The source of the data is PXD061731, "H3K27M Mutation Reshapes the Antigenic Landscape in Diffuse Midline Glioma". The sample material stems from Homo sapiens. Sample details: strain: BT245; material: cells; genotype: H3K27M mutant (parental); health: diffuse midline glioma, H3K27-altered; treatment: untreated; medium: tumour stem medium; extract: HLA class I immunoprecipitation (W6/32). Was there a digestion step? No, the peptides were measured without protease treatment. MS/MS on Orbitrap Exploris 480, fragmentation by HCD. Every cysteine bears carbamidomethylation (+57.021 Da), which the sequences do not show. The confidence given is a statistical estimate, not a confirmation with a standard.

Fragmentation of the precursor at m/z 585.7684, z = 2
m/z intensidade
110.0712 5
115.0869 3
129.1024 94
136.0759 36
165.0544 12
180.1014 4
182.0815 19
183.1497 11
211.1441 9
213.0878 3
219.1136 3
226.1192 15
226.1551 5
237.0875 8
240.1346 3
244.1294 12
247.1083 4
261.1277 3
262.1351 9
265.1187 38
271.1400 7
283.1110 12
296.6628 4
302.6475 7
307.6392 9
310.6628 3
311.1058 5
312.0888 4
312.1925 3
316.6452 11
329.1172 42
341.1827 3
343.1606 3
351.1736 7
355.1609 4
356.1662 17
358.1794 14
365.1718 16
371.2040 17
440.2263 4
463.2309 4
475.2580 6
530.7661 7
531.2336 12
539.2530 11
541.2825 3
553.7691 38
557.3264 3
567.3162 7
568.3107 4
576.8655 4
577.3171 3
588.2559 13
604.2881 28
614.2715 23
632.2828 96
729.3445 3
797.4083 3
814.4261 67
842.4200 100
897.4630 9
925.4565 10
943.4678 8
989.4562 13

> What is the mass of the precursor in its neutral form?
In daltons, 1169.522, from (m/z − 1.00728) × 2.

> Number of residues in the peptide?
Peptide length = 9 residues.

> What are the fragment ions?
mz,ion
136.08,imm. Y
182.08,y1+
183.15,internal PL-CO
211.14,internal PL
261.13,internal LM[Oxidation]
265.12,y2-CH4SO+
307.64,b5-H2O++
311.11,y2-H2O+
312.19,internal TPL
316.65,b5++
329.12,y2+
356.17,b6-H2O++
358.18,internal PLM[Oxidation]
365.17,b6++
371.20,b3+
475.26,y4-CH4SO+
531.23,b4+
539.25,y4+
553.77,prec-CH4SO++
604.29,a5+
614.27,b5-H2O+
632.28,b5+
814.43,a7+
842.42,b7+
925.46,b8-CH4SO+
989.46,b8+

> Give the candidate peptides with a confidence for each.
RVDCTPLM[Oxidation]Y (prob. 0.99)

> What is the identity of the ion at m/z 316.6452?
The ion observed at m/z 316.6452 is b5++. It represents the first 5 residues (RVDCT), charge 2+.